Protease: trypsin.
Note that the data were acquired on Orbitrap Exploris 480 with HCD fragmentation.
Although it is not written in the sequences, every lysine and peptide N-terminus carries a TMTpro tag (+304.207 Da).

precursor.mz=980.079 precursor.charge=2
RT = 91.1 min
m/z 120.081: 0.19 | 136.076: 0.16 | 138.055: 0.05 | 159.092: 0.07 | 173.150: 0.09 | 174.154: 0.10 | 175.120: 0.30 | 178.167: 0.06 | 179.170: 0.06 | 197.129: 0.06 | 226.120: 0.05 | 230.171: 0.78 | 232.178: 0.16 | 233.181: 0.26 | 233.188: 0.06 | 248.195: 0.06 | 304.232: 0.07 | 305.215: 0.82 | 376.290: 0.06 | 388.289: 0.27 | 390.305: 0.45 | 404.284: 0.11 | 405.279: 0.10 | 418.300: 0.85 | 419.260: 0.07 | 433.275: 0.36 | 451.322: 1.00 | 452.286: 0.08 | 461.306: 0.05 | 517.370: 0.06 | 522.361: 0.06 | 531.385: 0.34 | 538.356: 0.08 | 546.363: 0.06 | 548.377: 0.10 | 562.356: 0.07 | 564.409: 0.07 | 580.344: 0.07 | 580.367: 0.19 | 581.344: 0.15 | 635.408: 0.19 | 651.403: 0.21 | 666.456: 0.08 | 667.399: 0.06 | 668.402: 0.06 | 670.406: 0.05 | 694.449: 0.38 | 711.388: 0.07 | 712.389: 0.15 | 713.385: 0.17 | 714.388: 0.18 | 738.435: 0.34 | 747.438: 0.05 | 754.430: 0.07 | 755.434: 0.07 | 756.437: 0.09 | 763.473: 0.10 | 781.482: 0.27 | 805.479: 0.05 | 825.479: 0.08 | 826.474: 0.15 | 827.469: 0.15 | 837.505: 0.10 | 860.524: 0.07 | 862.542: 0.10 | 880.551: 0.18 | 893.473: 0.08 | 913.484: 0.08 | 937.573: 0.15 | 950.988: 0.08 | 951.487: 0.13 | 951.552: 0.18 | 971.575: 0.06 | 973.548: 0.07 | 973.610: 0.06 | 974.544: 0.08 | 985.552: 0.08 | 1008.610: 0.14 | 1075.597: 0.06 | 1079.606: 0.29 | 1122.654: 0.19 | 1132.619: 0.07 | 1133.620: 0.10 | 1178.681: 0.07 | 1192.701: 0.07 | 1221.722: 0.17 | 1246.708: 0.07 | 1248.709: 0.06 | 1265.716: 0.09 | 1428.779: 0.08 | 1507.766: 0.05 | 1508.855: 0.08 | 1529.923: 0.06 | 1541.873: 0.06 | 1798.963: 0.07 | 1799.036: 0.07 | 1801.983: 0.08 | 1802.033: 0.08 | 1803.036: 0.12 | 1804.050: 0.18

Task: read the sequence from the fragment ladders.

A neutral mass of 1958.143 Da follows from the precursor at m/z 980.079 with charge 2+.

y series read C-terminus first; origin at water plus a proton (19.018):
y1 451.322: +432.304 = K(+304.21)
y2 580.367: +129.045 = E
y3 651.403: +71.036 = A
y4 738.435: +87.032 = S
y5 837.505: +99.070 = V
y6 951.552: +114.047 = N
y 1079.606: +128.054 = maybe Q, or A + G; order not shown
y 1178.681: +99.075 = V
y 1265.716: +87.035 = S
y 1428.779: +163.063 = Y
From the final y ion to the whole peptide (MH+): 530.37 = possibly L/I + L/I, after taking off the terminal +304.21

From the N-terminus, the b series, with one proton (1.007) as its origin:
b1 418.300: +417.293 = L/I with the terminal +304.21
b2 531.385: +113.085 = L/I
b3 694.449: +163.064 = Y
b4 781.482: +87.033 = S
b5 880.551: +99.069 = V
b6 937.573: +57.022 = G
b7 1008.610: +71.037 = A
b8 1122.654: +114.044 = N
b9 1221.722: +99.068 = V

The peptide assignment is LLYSVGANVSAEK, for which the calculated mass is 1958.133 Da. These steps cannot tell L from I.

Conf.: high, 99%
Identified fragments:
y1	451.322
y2	580.367
y3	651.403
y4	738.435
y5	837.505
y6	951.552
y8	1079.606
y9	1178.681
y10	1265.716
y11	1428.779
b1	418.300
b2	531.385
b3	694.449
b4	781.482
b5	880.551
b6	937.573
b7	1008.610
b8	1122.654
b9	1221.722
y2-H2O	562.356
b4-H2O	763.473
b5-H2O	862.542
a1	390.305
a3	666.456
precursor-NH3^2	971.575
Imm-Y	136.076
whole tag	305.215